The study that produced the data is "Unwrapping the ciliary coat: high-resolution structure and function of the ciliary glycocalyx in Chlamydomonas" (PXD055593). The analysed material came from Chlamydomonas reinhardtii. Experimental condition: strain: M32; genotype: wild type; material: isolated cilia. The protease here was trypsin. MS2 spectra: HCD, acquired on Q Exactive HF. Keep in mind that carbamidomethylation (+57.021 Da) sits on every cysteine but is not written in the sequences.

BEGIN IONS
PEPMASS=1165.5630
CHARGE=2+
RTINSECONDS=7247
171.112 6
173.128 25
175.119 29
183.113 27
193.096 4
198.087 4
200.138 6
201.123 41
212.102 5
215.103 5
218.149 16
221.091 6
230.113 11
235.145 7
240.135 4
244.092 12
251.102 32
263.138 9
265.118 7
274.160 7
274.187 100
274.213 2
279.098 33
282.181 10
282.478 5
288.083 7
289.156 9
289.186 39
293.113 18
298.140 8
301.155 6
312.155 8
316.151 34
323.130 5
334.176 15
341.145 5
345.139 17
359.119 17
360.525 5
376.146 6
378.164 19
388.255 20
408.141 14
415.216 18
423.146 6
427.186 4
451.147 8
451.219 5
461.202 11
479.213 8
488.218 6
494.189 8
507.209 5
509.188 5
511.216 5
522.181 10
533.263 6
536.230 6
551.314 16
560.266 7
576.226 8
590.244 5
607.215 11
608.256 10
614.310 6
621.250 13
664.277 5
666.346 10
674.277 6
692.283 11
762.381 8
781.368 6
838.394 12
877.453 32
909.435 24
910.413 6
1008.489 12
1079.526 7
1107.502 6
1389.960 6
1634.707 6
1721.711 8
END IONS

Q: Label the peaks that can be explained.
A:
- y2, 218.149
- y3, 289.186
- y4, 388.255
- y5, 551.314
- y6, 666.346
- y7, 781.368
- y8, 838.394
- y9, 909.435
- y10, 1008.489
- y11, 1079.526
- b2, 201.123
- b4, 415.216
- y2-H2O, 200.138
- y21-NH3^2, 1107.502
- b2-H2O, 183.113
- b3-H2O, 282.181
- b5-H2O, 560.266
- a2, 173.128
- AGD internal, 244.092
- GDD internal, 288.083
- TVD-H2O internal, 298.140
- TVD internal, 316.151
- YVA internal, 334.176
- TQD internal, 345.139
- AGDD internal, 359.119
- VDY internal, 378.164
- DYE internal, 408.141
- GDDY internal, 451.147
- TVDY internal, 479.213
- VDYE internal, 507.209
- DYET internal, 509.188

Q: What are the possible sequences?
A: VTVDYETQDLSAVAGDDYVAAK (secure)

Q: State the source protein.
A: Calx-beta domain-containing protein (CHLRE_11g479600v5, A0A2K3D8M1), residues 449 to 470.